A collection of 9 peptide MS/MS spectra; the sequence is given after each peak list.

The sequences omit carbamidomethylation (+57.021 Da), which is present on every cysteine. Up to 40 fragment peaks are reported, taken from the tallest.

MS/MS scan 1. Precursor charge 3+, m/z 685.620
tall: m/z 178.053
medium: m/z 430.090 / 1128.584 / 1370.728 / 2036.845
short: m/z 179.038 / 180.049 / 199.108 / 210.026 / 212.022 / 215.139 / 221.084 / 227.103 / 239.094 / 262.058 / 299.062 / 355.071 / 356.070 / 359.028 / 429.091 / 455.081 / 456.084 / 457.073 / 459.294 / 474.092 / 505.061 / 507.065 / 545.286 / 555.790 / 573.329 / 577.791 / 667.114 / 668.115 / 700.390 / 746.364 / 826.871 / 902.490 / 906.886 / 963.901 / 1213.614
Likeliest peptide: QDCCYDNRDSPVPSWR
Assignment confidence: 0.90
Chemical formula: C84H123N27O30S2
Intensity explained: 5%
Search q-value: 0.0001
Measured neutral mass: 2053.838 Da
Ions assigned:
* 545.286 = y4
* 746.364 = y12(2+)
* 963.901 = y15(2+)
* 1213.614 = y10

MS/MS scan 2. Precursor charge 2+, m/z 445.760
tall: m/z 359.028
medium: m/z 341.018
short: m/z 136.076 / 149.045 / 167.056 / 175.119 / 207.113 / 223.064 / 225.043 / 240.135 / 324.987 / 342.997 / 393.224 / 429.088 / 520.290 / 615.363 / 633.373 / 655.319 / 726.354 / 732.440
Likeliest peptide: GTVLTLMR
Assignment confidence: 0.90
Chemical formula: C38H71N11O11S
Intensity explained: 9%
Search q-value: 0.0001
Measured neutral mass: 889.505 Da
Ions assigned:
* 175.119 = y1
* 240.135 = b3-H2O
* 520.290 = y4
* 615.363 = y5-H2O
* 633.373 = y5
* 732.440 = y6

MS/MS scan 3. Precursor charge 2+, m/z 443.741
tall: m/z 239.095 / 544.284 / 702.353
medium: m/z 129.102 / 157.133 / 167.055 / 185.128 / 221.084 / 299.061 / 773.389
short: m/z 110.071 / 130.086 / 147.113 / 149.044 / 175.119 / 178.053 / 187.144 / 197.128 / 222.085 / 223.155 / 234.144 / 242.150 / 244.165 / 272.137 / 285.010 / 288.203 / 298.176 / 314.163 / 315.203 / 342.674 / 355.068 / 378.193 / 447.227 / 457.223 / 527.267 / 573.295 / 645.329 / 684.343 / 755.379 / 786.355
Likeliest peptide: IAGTPGTGGR
Assignment confidence: 0.99
Chemical formula: C36H63N13O13
Intensity explained: 50%
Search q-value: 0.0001
Measured neutral mass: 885.467 Da
Ions assigned:
* 157.133 = a2
* 175.119 = y1
* 185.128 = b2
* 242.150 = b3
* 272.137 = y3-NH3
* 314.163 = y7-H2O(2+)
* 342.674 = y8-H2O(2+)
* 378.193 = y9-H2O(2+)
* 447.227 = y5
* 544.284 = y6
* 645.329 = y7
* 684.343 = y8-H2O
* 702.353 = y8
* 755.379 = y9-H2O
* 773.389 = y9

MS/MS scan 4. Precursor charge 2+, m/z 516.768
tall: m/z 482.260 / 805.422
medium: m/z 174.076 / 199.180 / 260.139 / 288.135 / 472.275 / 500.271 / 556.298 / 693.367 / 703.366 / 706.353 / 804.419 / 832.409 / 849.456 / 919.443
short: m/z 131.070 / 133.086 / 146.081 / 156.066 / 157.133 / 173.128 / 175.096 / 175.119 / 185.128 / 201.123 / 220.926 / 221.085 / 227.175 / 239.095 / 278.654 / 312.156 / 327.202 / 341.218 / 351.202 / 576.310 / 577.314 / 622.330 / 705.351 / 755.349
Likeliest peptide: LSEFPHFR
Assignment confidence: 0.99
Chemical formula: C49H69N13O12
Intensity explained: 19%
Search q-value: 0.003
Measured neutral mass: 1031.521 Da
Ions assigned:
* 173.128 = a2
* 175.119 = y1
* 201.123 = b2
* 278.654 = y4(2+)
* 312.156 = b3-H2O
* 556.298 = y4
* 703.366 = y5
* 832.409 = y6
* 919.443 = y7

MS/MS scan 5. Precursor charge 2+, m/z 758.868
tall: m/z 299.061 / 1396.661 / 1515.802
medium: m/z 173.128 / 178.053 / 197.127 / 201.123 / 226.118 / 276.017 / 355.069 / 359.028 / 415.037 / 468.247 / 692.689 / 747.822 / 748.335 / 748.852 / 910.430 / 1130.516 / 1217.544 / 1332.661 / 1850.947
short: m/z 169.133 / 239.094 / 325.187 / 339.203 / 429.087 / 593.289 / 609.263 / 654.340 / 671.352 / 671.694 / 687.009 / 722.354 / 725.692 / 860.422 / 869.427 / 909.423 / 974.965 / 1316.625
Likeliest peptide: SIVSGYSTLSTMDR
Assignment confidence: 0.90
Chemical formula: C63H105N17O24S
Intensity explained: 19%
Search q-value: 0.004
Measured neutral mass: 1515.721 Da
Ions assigned:
* 173.128 = a2
* 201.123 = b2
* 609.263 = y5
* 722.354 = y6
* 910.430 = y8
* 1130.516 = y10
* 1217.544 = y11
* 1316.625 = y12

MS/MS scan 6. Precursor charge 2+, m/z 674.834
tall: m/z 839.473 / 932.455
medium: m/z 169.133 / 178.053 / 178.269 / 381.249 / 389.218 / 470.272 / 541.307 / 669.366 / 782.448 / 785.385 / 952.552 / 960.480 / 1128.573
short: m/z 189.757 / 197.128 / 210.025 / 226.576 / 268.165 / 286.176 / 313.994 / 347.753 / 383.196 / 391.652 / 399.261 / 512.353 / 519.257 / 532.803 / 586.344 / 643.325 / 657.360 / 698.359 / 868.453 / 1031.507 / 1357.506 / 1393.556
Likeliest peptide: YGPVFSFTM(+15.99)VGK
Assignment confidence: 0.90
Chemical formula: C64H93N13O17S
Intensity explained: 32%
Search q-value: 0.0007
Measured neutral mass: 1347.653 Da
Ions assigned:
* 286.176 = y3-NH3
* 698.359 = y6
* 785.385 = y7
* 868.453 = y8-CH4SO
* 932.455 = y8
* 1031.507 = y9
* 1128.573 = y10

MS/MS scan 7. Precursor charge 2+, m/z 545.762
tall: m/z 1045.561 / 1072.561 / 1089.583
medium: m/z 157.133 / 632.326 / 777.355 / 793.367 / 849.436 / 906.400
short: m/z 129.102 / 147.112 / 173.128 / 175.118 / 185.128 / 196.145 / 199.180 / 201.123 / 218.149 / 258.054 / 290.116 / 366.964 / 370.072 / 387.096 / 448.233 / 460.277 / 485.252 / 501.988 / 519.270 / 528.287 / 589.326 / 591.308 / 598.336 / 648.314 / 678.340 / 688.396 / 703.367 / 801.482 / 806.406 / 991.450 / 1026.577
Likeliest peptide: ALEEEACLR
Assignment confidence: 0.99
Chemical formula: C44H75N13O17S
Intensity explained: 17%
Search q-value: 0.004
Measured neutral mass: 1089.509 Da
Ions assigned:
* 157.133 = a2
* 175.118 = y1
* 185.128 = b2
* 448.233 = y3
* 519.270 = y4
* 648.314 = y5
* 777.355 = y6
* 906.400 = y7

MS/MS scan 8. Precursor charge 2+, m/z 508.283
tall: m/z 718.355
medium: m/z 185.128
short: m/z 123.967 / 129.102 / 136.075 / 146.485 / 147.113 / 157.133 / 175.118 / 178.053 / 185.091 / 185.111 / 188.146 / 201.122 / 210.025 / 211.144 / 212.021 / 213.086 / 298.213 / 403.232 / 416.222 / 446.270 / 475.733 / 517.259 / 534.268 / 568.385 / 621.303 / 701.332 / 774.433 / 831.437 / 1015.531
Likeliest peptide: ALLPSMVER
Assignment confidence: 0.99
Chemical formula: C44H78N12O13S
Intensity explained: 79%
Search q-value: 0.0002
Measured neutral mass: 1014.551 Da
Ions assigned:
* 157.133 = a2
* 175.118 = y1
* 185.091 = internal PS
* 185.128 = b2
* 211.144 = internal LP
* 298.213 = b3
* 403.232 = y3
* 416.222 = y7(2+)
* 534.268 = y4
* 621.303 = y5
* 701.332 = y6-NH3
* 718.355 = y6
* 831.437 = y7

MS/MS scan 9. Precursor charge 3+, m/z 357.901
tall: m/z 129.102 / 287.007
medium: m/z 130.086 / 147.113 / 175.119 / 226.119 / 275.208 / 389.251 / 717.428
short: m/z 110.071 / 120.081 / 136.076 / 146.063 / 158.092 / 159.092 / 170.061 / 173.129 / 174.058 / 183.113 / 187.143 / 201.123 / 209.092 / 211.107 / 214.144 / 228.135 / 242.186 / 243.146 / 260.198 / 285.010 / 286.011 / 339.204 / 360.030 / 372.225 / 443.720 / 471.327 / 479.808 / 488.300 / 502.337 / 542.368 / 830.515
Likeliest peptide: LKLNTLNKK
Assignment confidence: 0.99
Chemical formula: C48H90N14O13
Intensity explained: 40%
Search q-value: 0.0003
Measured neutral mass: 1070.681 Da
Ions assigned:
* 129.102 = y1-H2O
* 130.086 = y1-NH3
* 147.113 = y1
* 242.186 = b2
* 275.208 = y2
* 372.225 = y3-NH3
* 389.251 = y3
* 479.808 = y8(2+)
* 502.337 = y4
* 717.428 = y6
* 830.515 = y7

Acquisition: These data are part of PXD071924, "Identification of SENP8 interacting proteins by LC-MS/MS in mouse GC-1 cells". Taxonomy: Mus musculus. Anti-Flag immunoprecipitation from transfected GC-1 cell lysates, SDS-PAGE, in-gel reduction, alkylation and tryptic digestion, C18 StageTip cleanup; nanoLC (Easy-nLC 1200) on Orbitrap Fusion Lumos, data-dependent HCD, label-free quantification. Proteolytic enzyme: trypsin. Data were collected on Orbitrap Fusion Lumos. Peaks come from MaxQuant's processed lists, in which most multiply charged fragments are given as 1+.